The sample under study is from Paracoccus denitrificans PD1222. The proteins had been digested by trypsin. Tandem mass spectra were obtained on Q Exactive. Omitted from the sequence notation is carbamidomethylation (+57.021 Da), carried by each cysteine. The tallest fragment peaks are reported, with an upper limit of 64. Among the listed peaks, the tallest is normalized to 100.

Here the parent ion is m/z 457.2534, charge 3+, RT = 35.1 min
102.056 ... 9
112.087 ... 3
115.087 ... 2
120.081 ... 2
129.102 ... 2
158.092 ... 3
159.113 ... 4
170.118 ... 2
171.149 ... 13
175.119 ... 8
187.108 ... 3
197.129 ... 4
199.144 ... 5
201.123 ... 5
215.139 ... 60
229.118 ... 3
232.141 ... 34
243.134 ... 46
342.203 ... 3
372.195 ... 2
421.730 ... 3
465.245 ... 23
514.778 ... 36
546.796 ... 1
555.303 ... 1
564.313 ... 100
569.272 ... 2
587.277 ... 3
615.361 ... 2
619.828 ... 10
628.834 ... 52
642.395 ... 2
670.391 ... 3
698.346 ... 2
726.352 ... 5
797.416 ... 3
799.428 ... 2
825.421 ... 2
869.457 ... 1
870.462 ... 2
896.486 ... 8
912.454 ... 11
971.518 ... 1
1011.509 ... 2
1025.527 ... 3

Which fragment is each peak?
102.056 imm. E | 112.087 imm. R-NH3 | 158.092 y(1)-NH3 | 159.113 internal VS-CO | 171.149 internal VV-CO | 175.119 y(1) | 187.108 internal VS | 199.144 internal VV | 201.123 internal EV-CO | 215.139 a(2) | 229.118 internal EV | 232.141 y(2) | 243.134 b(2) | 342.203 b(3) | 372.195 y(6) 2+ | 421.730 y(7) 2+ | 465.245 y(8) 2+ | 514.778 y(9) 2+ | 555.303 y(10)-H2O 2+ | 564.313 y(10) 2+ | 569.272 y(5)-H2O | 587.277 y(5) | 619.828 y(11)-H2O 2+ | 628.834 y(11) 2+ | 726.352 y(6)-NH3 | 825.421 y(7)-NH3 | 912.454 y(8)-NH3

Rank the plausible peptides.
LEVVSVREPEGR
Reliability: 99%

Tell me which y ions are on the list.
y1, y2, y5, y6, y7, y8, y9, y10 and y11.

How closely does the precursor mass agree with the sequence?
The mass error is +1.6 ppm, as the calculated m/z is 457.2527.

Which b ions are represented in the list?
b2 and b3.